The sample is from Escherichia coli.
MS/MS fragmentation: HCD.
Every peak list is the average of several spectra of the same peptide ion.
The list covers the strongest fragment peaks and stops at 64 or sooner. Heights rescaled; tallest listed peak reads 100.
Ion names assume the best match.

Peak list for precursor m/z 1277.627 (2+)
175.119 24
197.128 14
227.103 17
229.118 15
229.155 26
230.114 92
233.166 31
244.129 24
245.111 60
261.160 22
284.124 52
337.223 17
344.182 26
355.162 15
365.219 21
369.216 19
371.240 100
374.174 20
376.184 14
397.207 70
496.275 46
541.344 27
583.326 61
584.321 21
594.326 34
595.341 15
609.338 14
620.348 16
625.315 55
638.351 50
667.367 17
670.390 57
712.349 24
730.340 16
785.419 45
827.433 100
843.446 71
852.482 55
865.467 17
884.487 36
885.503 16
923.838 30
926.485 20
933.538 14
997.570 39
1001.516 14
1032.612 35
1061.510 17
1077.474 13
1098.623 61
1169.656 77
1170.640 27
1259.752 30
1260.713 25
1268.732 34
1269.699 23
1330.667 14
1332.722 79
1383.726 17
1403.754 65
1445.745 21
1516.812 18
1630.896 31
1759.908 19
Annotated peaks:
mz,ion
371.240,y3
1332.722,y12
1169.656,y11
397.207,internal EGIP
1403.754,y13
1098.623,y10
670.390,y6
785.419,y7
997.570,y9
884.487,y8
1630.896,y15
233.166,a2
541.344,y5
1170.640,y11 iso1
175.119,y1
261.160,b2
1759.908,y16
885.503,y8 iso1
376.184,b3
Possible identities:
1. LFDW[Trioxidation]GGAENLAYATLVDEGIPVR - confident
Modifications: trioxidation on W4; Elemental formula: C115H172N28O38; Calculated mass: 2553.2387 Da; Intensity explained: 38%; Bond coverage: 15 of 22; Protein match: 2-oxoglutarate dehydrogenase E1 component (sucA, P0AFG3); Position in protein: 590-612; Residues whose order the peaks leave open: L1-F2, W4-A7, N9-L10, G19-I20, P21-V22